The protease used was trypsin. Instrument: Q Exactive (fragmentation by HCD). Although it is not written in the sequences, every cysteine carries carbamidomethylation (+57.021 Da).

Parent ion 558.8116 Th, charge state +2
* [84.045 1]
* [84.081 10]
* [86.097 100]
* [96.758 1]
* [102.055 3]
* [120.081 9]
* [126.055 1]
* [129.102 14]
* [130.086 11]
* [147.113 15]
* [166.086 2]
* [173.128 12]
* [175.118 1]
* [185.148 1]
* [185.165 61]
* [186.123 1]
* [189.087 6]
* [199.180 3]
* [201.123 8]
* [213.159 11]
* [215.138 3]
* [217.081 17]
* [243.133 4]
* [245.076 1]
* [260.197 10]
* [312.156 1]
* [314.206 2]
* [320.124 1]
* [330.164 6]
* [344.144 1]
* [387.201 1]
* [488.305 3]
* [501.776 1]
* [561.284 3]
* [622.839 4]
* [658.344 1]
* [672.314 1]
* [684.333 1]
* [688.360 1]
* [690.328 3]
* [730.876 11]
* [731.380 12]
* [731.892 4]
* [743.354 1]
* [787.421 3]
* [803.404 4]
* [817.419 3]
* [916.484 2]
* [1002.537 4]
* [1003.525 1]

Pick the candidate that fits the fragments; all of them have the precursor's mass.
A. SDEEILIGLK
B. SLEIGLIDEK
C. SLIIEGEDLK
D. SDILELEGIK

SLIIEGEDLK, option C. Matched fragment ions of the b and y series: 2 for A, 4 for B, 8 for C and 2 for D.

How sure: 98%
What each peak is: 84.045: immonium E-H2O | 84.081: immonium K-NH3 | 86.097: immonium L/I | 102.055: immonium E | 129.102: y1-H2O | 130.086: y1-NH3 | 147.113: y1 | 173.128: a2 | 201.123: b2 | 215.138: int IE-CO | 217.081: int ED-CO | 243.133: int IE | 245.076: int ED | 260.197: y2 | 314.206: b3 | 561.284: y5 | 672.314: y6-H2O | 690.328: y6 | 803.404: y7 | 916.484: y8